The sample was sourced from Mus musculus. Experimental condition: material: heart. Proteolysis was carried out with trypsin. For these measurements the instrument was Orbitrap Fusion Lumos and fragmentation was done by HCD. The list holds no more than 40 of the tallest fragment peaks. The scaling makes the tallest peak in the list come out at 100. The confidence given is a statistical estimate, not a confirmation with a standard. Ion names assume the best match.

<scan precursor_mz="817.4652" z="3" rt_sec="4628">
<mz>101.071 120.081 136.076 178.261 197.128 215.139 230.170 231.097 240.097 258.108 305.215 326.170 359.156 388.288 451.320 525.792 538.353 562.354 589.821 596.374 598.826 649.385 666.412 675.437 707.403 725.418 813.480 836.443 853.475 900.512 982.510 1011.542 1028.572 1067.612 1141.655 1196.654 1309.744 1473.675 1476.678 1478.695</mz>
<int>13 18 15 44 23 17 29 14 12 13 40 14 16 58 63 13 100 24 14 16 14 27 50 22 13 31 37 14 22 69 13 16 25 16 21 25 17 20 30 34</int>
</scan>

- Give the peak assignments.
  538.35 y2, 900.51 y5, 451.32 y1, 666.41 y3, 305.22 cleaved tag, 813.48 y4, 725.42 int YK(tmtpro)E, 649.39 y3-NH3, 1028.57 y6, 1196.65 b7, 562.35 int K(tmtpro)E, 197.13 b2-H2O, 675.44 int K(tmtpro)EL, 853.48 int EQYK(tmtpro), 1141.66 y7, 120.08 immonium F, 1309.74 b8, 215.14 b2, 359.16 int TEQ, 1011.54 y6-NH3, 596.37 int YK(tmtpro), 1067.61 b6, 136.08 immonium Y, 231.10 int TE, 598.83 b7^2+, 589.82 b7-H2O^2+, 326.17 b3-H2O, 258.11 int EQ, 101.07 immonium Q, 707.40 int YK(tmtpro)E-H2O, 525.79 b6-NH3^2+, 240.10 int EQ-H2O

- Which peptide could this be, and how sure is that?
  #1 LTEQYK(tmtpro)ELLQSFQSK(tmtpro) [very strong]